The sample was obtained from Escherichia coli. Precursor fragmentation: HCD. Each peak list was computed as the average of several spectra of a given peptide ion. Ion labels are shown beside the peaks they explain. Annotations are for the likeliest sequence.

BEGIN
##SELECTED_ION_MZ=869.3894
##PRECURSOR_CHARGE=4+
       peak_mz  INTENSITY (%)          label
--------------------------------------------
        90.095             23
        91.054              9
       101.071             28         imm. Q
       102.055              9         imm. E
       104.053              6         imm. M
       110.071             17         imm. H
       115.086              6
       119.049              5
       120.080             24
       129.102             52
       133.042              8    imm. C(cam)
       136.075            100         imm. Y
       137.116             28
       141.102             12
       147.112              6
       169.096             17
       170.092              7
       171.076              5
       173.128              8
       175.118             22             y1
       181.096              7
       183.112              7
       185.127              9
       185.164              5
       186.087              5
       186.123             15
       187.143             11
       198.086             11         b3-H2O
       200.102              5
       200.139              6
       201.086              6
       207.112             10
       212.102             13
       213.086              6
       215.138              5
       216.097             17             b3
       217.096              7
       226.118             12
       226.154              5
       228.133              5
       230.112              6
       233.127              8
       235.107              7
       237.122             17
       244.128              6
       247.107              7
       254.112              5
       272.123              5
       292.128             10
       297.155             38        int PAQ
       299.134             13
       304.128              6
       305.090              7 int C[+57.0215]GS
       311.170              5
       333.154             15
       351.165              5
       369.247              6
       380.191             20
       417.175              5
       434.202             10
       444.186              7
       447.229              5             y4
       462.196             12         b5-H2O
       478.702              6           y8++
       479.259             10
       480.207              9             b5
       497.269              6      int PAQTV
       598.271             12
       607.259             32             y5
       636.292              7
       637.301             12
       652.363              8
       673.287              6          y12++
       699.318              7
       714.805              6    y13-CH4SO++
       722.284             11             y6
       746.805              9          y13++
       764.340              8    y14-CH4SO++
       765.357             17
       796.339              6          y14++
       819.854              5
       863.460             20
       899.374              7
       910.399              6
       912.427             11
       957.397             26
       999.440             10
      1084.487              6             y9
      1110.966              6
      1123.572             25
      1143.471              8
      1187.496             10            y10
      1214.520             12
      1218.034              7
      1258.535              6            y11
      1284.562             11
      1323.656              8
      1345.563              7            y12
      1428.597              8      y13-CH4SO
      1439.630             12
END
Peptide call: GGTYTPAQTVTLGDETYQVM[+15.9949]SACKPHDC[+57.0215]GSQR (90%)
Modified residues: oxidation on M20 and carbamidomethylation on C28; Elemental formula: C143H224N42O53S3; Calculated monoisotopic mass: 3473.5286 Da; Share of listed intensity explained: 36%; Bonds covered: 13 of 31; From protein: Inhibitor of vertebrate lysozyme (ivy, P0AD59); Protein positions: 63-94; Taxon: Escherichia coli; Order not fixed by the main ion series: G1-T3, Y4-T5, P6-Q18, P25-H26, G29-Q31